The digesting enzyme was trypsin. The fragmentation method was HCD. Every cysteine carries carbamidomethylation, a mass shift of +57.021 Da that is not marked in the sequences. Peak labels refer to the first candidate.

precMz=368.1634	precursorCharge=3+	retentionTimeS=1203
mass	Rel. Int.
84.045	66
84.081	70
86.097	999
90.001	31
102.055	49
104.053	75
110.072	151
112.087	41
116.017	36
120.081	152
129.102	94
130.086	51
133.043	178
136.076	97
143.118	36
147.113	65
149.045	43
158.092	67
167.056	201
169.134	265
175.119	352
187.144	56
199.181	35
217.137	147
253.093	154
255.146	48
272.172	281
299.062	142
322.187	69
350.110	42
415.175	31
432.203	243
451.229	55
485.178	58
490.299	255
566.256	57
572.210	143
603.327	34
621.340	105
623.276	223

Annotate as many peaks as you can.
175.119: y_1+ +R, 272.172: y_2+ +P, 432.203: y_3+ +C, 253.093: b_2+ +DH, 572.210: b_5+ +DFG, 158.092: y_1-NH3+, 255.146: y_2-NH3+, 415.175: y_3-NH3+, 350.110: b_3-H2O+, 110.072: imm H, 112.087: imm R-NH3, 120.081: imm F, 133.043: imm C(cam)

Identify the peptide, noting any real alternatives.
1. DHDFGVCPR - 0.99

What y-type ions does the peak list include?
y1, y2 and y3.

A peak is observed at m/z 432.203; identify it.
The m/z 432.203 peak is y_3+, meaning the last 3 residues (CPR), charge 1+.